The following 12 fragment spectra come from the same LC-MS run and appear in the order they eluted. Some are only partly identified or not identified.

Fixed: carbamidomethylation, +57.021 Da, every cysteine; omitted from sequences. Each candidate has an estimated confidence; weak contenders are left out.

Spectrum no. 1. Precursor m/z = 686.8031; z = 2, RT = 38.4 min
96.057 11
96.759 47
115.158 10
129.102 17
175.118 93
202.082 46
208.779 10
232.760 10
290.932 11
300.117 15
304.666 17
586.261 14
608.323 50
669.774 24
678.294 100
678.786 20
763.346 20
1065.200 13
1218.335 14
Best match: NSNNYGDYNRR (high)
Backbone bonds with an ion: 3 of 10
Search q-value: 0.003
From protein: SH3 domain-containing protein (TRIADDRAFT_55897, B3RW62)
Measured neutral mass: 1371.592 Da
Peak annotations:
96.057 11 ?
96.759 47 ?
115.158 10 ?
129.102 17 ?
175.118 93 y1
202.082 46 b2
208.779 10 ?
232.760 10 ?
290.932 11 ?
300.117 15 ?
304.666 17 ?
586.261 14 y9²⁺
608.323 50 y4
669.774 24 ?
678.294 100 precursor-NH3²⁺
678.786 20 ?
763.346 20 y6-NH3
1065.200 13 ?
1218.335 14 ?

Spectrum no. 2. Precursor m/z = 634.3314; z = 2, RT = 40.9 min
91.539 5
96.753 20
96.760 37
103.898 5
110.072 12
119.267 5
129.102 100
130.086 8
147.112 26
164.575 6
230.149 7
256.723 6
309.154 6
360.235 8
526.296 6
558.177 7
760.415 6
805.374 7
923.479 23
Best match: unknown
Measured neutral mass: 1266.648 Da

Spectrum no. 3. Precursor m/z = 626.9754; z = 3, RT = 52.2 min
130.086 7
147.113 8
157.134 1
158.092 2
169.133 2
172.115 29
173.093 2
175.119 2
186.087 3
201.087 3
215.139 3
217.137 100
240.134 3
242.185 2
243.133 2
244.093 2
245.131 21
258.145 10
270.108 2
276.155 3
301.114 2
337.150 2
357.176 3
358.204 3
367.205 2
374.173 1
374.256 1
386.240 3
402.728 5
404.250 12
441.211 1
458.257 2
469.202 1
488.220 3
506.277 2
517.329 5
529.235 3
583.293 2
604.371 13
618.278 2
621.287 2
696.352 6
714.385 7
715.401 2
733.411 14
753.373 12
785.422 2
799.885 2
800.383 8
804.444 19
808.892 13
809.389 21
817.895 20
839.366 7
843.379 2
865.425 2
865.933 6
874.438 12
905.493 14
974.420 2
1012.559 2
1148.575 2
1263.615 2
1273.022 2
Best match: MLENKDNETAESIKEK (very high)
Backbone bonds with an ion: 14 of 15
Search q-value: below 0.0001
From protein: Uncharacterized protein (TRIADDRAFT_64372, B3SBY2)
Measured neutral mass: 1877.904 Da
Peak annotations:
130.086 7 y1-NH3
147.113 8 y1
157.134 1 ?
158.092 2 ?
169.133 2 ?
172.115 29 ?
173.093 2 internal TA
175.119 2 ?
186.087 3 ?
201.087 3 internal AE
215.139 3 internal LE-CO
217.137 100 a2
240.134 3 ?
242.185 2 internal IK
243.133 2 internal LE
244.093 2 internal EN
245.131 21 b2
258.145 10 y2-H2O
270.108 2 ?
276.155 3 y2
301.114 2 ?
337.150 2 ?
357.176 3 internal LEN
358.204 3 y6-H2O²⁺
367.205 2 y6²⁺
374.173 1 b3
374.256 1 ?
386.240 3 y3-H2O
402.728 5 y7²⁺
404.250 12 y3
441.211 1 ?
458.257 2 internal ESIK
469.202 1 ?
488.220 3 b4
506.277 2 ?
517.329 5 y4
529.235 3 b9-H2O²⁺
583.293 2 y15³⁺
604.371 13 y5
618.278 2 ?
621.287 2 ?
696.352 6 y12²⁺
714.385 7 ?
715.401 2 y6-H2O
733.411 14 y6
753.373 12 y13²⁺
785.422 2 ?
799.885 2 ?
800.383 8 ?
804.444 19 y7
808.892 13 y14-H2O²⁺
809.389 21 y14-NH3²⁺
817.895 20 y14²⁺
839.366 7 ?
843.379 2 ?
865.425 2 y15-H2O²⁺
865.933 6 y15-NH3²⁺
874.438 12 y15²⁺
905.493 14 y8
974.420 2 b8
1012.559 2 ?
1148.575 2 y10
1263.615 2 y11
1273.022 2 ?

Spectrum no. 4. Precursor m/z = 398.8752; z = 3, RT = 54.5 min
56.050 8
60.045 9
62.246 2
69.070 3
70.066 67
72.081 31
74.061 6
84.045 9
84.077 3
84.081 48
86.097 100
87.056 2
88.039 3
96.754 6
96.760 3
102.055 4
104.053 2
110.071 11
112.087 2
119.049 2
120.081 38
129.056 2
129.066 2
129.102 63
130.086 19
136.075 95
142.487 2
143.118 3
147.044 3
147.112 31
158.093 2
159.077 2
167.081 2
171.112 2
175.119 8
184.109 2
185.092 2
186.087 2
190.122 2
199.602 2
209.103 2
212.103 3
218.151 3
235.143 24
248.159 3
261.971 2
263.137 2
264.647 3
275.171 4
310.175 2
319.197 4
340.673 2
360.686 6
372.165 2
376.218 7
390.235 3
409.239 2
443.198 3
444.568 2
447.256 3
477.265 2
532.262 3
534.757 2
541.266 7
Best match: ISRDEFATGAK (high)
Backbone bonds with an ion: 6 of 10
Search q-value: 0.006
From protein: EF-hand domain-containing protein (TRIADDRAFT_20811, B3RNF5)
Measured neutral mass: 1193.604 Da
Peak annotations:
56.050 8 ?
60.045 9 immonium S
62.246 2 ?
69.070 3 ?
70.066 67 ?
72.081 31 ?
74.061 6 y1²⁺
84.045 9 immonium E-H2O
84.077 3 ?
84.081 48 immonium K-NH3
86.097 100 immonium L/I
87.056 2 ?
88.039 3 immonium D
96.754 6 ?
96.760 3 ?
102.055 4 immonium E
104.053 2 ?
110.071 11 ?
112.087 2 immonium R-NH3
119.049 2 ?
120.081 38 immonium F
129.056 2 ?
129.066 2 ?
129.102 63 y1-H2O
130.086 19 y1-NH3
136.075 95 ?
142.487 2 ?
143.118 3 ?
147.044 3 ?
147.112 31 y1
158.093 2 ?
159.077 2 ?
167.081 2 ?
171.112 2 ?
175.119 8 ?
184.109 2 ?
185.092 2 ?
186.087 2 ?
190.122 2 ?
199.602 2 ?
209.103 2 ?
212.103 3 ?
218.151 3 y2
235.143 24 ?
248.159 3 ?
261.971 2 ?
263.137 2 ?
264.647 3 ?
275.171 4 y3
310.175 2 ?
319.197 4 ?
340.673 2 ?
360.686 6 ?
372.165 2 ?
376.218 7 y4
390.235 3 ?
409.239 2 ?
443.198 3 ?
444.568 2 ?
447.256 3 y5
477.265 2 ?
532.262 3 y10-H2O²⁺
534.757 2 ?
541.266 7 y10²⁺

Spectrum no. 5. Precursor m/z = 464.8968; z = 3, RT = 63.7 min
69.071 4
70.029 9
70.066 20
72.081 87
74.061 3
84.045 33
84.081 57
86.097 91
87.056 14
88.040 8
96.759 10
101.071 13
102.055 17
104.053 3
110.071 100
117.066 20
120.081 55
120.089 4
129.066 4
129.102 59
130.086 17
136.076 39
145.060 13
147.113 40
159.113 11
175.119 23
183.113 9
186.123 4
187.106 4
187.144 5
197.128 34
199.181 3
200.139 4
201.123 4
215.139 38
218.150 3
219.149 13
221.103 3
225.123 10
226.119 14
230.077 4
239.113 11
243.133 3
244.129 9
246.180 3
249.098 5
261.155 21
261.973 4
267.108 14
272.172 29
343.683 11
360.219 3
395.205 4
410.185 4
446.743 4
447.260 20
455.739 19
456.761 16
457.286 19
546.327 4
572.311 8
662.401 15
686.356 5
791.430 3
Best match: SGDLHSSYVSVNK (moderate)
Measured neutral mass: 1391.669 Da
Peak annotations:
69.071 4 ?
70.029 9 ?
70.066 20 ?
72.081 87 immonium V
74.061 3 y1²⁺
84.045 33 ?
84.081 57 immonium K-NH3
86.097 91 immonium L/I
87.056 14 immonium N
88.040 8 immonium D
96.759 10 ?
101.071 13 ?
102.055 17 ?
104.053 3 ?
110.071 100 immonium H
117.066 20 a2
120.081 55 ?
120.089 4 ?
129.066 4 ?
129.102 59 y1-H2O
130.086 17 y1-NH3
136.076 39 immonium Y
145.060 13 b2
147.113 40 y1
159.113 11 internal VS-CO
175.119 23 ?
183.113 9 ?
186.123 4 ?
187.106 4 internal VS
187.144 5 ?
197.128 34 ?
199.181 3 ?
200.139 4 ?
201.123 4 ?
215.139 38 ?
218.150 3 ?
219.149 13 ?
221.103 3 ?
225.123 10 ?
226.119 14 ?
230.077 4 ?
239.113 11 ?
243.133 3 ?
244.129 9 y2-NH3
246.180 3 ?
249.098 5 ?
261.155 21 y2
261.973 4 ?
267.108 14 ?
272.172 29 ?
343.683 11 ?
360.219 3 y3
395.205 4 ?
410.185 4 ?
446.743 4 ?
447.260 20 y4
455.739 19 ?
456.761 16 ?
457.286 19 ?
546.327 4 y5
572.311 8 ?
662.401 15 ?
686.356 5 ?
791.430 3 ?

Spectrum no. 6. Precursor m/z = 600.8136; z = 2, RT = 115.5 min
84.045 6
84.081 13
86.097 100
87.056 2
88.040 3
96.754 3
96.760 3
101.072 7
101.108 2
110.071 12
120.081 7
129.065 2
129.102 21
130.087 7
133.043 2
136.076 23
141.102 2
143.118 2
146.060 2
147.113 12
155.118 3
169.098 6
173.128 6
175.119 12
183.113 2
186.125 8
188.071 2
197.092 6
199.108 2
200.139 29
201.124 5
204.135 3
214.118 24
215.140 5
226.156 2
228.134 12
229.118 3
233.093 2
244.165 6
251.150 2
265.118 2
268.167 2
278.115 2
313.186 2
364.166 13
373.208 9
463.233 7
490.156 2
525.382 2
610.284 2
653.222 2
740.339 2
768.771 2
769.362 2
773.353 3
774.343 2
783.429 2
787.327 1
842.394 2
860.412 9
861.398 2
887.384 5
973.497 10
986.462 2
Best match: none found
Measured neutral mass: 1199.613 Da

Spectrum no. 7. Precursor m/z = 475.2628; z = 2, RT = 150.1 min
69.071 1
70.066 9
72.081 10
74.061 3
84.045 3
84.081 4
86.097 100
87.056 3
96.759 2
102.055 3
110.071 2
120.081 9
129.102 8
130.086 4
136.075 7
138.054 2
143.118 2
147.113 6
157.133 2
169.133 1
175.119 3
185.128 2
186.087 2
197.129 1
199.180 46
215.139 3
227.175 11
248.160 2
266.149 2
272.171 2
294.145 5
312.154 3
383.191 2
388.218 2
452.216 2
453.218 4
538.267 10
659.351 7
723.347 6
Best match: LIANPFM(ox)K (very high)
Backbone bonds with an ion: 4 of 7
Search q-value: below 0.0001
From protein: Oligomycin sensitivity conferral protein (TRIADDRAFT_63937, B3RXR9)
Measured neutral mass: 948.511 Da
Peak annotations:
69.071 1 ?
70.066 9 immonium P
72.081 10 ?
74.061 3 ?
84.045 3 ?
84.081 4 immonium K-NH3
86.097 100 immonium L/I
87.056 3 immonium N
96.759 2 ?
102.055 3 ?
110.071 2 ?
120.081 9 immonium F
129.102 8 y1-H2O
130.086 4 y1-NH3
136.075 7 ?
138.054 2 ?
143.118 2 ?
147.113 6 y1
157.133 2 internal IA-CO
169.133 1 ?
175.119 3 ?
185.128 2 internal IA
186.087 2 internal AN
197.129 1 ?
199.180 46 a2
215.139 3 ?
227.175 11 b2
248.160 2 ?
266.149 2 ?
272.171 2 ?
294.145 5 y2
312.154 3 ?
383.191 2 ?
388.218 2 ?
452.216 2 ?
453.218 4 ?
538.267 10 y4
659.351 7 y6-CH4SO
723.347 6 y6

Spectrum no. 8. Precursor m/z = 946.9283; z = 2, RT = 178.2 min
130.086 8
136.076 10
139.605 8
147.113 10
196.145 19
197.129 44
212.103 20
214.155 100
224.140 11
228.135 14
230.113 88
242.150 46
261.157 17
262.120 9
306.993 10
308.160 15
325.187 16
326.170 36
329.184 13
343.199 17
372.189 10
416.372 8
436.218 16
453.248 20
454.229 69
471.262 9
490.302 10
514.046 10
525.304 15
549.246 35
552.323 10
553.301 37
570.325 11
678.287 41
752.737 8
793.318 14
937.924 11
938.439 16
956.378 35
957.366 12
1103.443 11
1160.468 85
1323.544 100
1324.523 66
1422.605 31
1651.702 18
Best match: QITQVYGFYDECQNK (very high)
Backbone bonds with an ion: 12 of 14
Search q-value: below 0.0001
From protein: Serine/threonine-protein phosphatase (TRIADDRAFT_38140, B3S627)
Measured neutral mass: 1891.842 Da
Peak annotations:
130.086 8 y1-NH3
136.076 10 immonium Y
139.605 8 ?
147.113 10 y1
196.145 19 ?
197.129 44 ?
212.103 20 internal TQ-H2O
214.155 100 a2
224.140 11 b2-H2O
228.135 14 internal QV
230.113 88 internal TQ
242.150 46 b2
261.157 17 y2
262.120 9 ?
306.993 10 ?
308.160 15 ?
325.187 16 b3-H2O
326.170 36 b3-NH3
329.184 13 internal TQV
343.199 17 b3
372.189 10 y3-NH3
416.372 8 ?
436.218 16 ?
453.248 20 b4-H2O
454.229 69 b4-NH3
471.262 9 b4
490.302 10 ?
514.046 10 ?
525.304 15 ?
549.246 35 y4
552.323 10 ?
553.301 37 b5-NH3
570.325 11 b5
678.287 41 y5
752.737 8 ?
793.318 14 y6
937.924 11 precursor-H2O²⁺
938.439 16 ?
956.378 35 y7
957.366 12 ?
1103.443 11 y8
1160.468 85 y9
1323.544 100 y10
1324.523 66 ?
1422.605 31 y11
1651.702 18 y13

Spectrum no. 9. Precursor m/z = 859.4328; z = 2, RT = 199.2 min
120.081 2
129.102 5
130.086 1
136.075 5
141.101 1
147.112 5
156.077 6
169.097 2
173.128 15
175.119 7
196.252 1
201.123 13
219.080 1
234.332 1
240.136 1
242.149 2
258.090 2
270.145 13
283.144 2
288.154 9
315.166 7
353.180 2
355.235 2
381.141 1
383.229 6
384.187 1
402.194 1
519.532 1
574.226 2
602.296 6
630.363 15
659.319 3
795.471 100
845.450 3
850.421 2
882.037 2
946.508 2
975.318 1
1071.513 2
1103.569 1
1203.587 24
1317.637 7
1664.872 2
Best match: SLSINPCTSQPCILK (very high)
Backbone bonds with an ion: 8 of 14
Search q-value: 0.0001
From protein: MD-2-related lipid-recognition domain-containing protein (TRIADDRAFT_37155, B3RMY9)
Measured neutral mass: 1716.851 Da
Peak annotations:
120.081 2 ?
129.102 5 y1-H2O
130.086 1 y1-NH3
136.075 5 ?
141.101 1 ?
147.112 5 y1
156.077 6 ?
169.097 2 ?
173.128 15 a2
175.119 7 ?
196.252 1 ?
201.123 13 b2
219.080 1 ?
234.332 1 ?
240.136 1 ?
242.149 2 ?
258.090 2 internal PC
270.145 13 b3-H2O
283.144 2 ?
288.154 9 b3
315.166 7 internal SIN
353.180 2 ?
355.235 2 ?
381.141 1 ?
383.229 6 b4-H2O
384.187 1 ?
402.194 1 ?
519.532 1 ?
574.226 2 internal PCTSQ
602.296 6 y10²⁺
630.363 15 y5
659.319 3 y11²⁺
795.471 100 ?
845.450 3 y7
850.421 2 precursor-H2O²⁺
882.037 2 ?
946.508 2 y8
975.318 1 ?
1071.513 2 ?
1103.569 1 ?
1203.587 24 y10
1317.637 7 y11
1664.872 2 ?

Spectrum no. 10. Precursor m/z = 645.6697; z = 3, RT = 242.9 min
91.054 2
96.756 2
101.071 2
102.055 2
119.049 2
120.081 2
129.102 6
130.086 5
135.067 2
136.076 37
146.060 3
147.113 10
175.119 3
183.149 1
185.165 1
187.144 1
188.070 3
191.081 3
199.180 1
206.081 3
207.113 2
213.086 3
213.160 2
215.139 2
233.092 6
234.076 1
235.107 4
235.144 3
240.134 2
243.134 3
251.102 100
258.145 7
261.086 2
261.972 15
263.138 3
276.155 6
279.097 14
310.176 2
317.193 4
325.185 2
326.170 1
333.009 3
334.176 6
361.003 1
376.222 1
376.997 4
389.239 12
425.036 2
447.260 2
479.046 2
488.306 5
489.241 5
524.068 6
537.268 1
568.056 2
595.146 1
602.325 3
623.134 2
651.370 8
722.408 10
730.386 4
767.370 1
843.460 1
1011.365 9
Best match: EANQPINPDLIQLGDAAR (high)
Backbone bonds with an ion: 7 of 17
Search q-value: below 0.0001
From protein: RNA helicase (TRIADDRAFT_63563, B3RIS6)
Measured neutral mass: 1933.987 Da
Peak annotations:
91.054 2 ?
96.756 2 ?
101.071 2 immonium Q
102.055 2 a1
119.049 2 ?
120.081 2 ?
129.102 6 ?
130.086 5 ?
135.067 2 ?
136.076 37 ?
146.060 3 ?
147.113 10 ?
175.119 3 y1
183.149 1 ?
185.165 1 ?
187.144 1 ?
188.070 3 ?
191.081 3 ?
199.180 1 ?
206.081 3 ?
207.113 2 ?
213.086 3 ?
213.160 2 ?
215.139 2 ?
233.092 6 ?
234.076 1 ?
235.107 4 ?
235.144 3 ?
240.134 2 ?
243.134 3 ?
251.102 100 ?
258.145 7 ?
261.086 2 ?
261.972 15 ?
263.138 3 ?
276.155 6 ?
279.097 14 ?
310.176 2 ?
317.193 4 y3
325.185 2 ?
326.170 1 ?
333.009 3 ?
334.176 6 ?
361.003 1 ?
376.222 1 ?
376.997 4 ?
389.239 12 ?
425.036 2 ?
447.260 2 ?
479.046 2 ?
488.306 5 ?
489.241 5 y5
524.068 6 ?
537.268 1 ?
568.056 2 ?
595.146 1 ?
602.325 3 y6
623.134 2 ?
651.370 8 ?
722.408 10 ?
730.386 4 y7
767.370 1 b7
843.460 1 y8
1011.365 9 ?

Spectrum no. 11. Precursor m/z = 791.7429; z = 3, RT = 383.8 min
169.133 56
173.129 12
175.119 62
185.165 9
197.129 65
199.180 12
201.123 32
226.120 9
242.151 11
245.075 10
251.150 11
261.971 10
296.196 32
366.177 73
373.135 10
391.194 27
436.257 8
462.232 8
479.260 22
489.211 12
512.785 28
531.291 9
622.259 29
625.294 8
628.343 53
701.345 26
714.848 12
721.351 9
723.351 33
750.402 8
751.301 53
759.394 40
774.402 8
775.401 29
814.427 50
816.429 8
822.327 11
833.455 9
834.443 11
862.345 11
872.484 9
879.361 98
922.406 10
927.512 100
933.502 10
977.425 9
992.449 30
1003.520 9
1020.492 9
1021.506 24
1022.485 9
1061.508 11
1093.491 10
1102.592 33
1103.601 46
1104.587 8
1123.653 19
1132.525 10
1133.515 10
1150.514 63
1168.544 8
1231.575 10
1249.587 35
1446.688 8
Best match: unidentified
Measured neutral mass: 2372.207 Da

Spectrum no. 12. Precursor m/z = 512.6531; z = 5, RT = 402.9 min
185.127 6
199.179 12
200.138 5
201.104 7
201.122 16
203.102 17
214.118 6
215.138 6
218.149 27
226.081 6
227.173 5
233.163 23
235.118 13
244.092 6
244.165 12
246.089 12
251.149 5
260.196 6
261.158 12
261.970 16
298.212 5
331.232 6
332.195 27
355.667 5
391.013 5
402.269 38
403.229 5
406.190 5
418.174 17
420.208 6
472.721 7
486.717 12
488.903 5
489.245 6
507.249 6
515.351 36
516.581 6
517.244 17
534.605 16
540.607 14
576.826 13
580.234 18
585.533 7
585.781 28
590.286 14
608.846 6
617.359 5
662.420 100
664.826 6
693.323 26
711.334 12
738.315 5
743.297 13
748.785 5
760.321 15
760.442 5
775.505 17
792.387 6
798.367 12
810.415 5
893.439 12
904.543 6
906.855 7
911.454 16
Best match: TTPMDHTGVPHILEHTVLCGSEK (high)
Backbone bonds with an ion: 7 of 22
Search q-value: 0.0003
From protein: Presequence protease, mitochondrial (TRIADDRAFT_25744, B3RYN5)
Measured neutral mass: 2558.229 Da
Peak annotations:
185.127 6 ?
199.179 12 ?
200.138 5 ?
201.104 7 ?
201.122 16 ?
203.102 17 b2
214.118 6 ?
215.138 6 ?
218.149 27 ?
226.081 6 ?
227.173 5 ?
233.163 23 ?
235.118 13 ?
244.092 6 ?
244.165 12 ?
246.089 12 ?
251.149 5 ?
260.196 6 ?
261.158 12 ?
261.970 16 ?
298.212 5 ?
331.232 6 ?
332.195 27 ?
355.667 5 ?
391.013 5 ?
402.269 38 ?
403.229 5 ?
406.190 5 ?
418.174 17 ?
420.208 6 y4
472.721 7 ?
486.717 12 ?
488.903 5 ?
489.245 6 ?
507.249 6 ?
515.351 36 ?
516.581 6 ?
517.244 17 ?
534.605 16 ?
540.607 14 y14³⁺
576.826 13 ?
580.234 18 y5
585.533 7 ?
585.781 28 ?
590.286 14 ?
608.846 6 ?
617.359 5 ?
662.420 100 ?
664.826 6 ?
693.323 26 y6
711.334 12 ?
738.315 5 ?
743.297 13 ?
748.785 5 ?
760.321 15 ?
760.442 5 ?
775.505 17 ?
792.387 6 y7
798.367 12 ?
810.415 5 y14²⁺
893.439 12 y8
904.543 6 ?
906.855 7 ?
911.454 16 ?

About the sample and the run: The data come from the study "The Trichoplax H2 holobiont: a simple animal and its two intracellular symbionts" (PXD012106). Taxonomy: Trichoplax sp. H2. The sample: material: whole animals. Enzyme: trypsin. These are HCD spectra acquired on Q Exactive.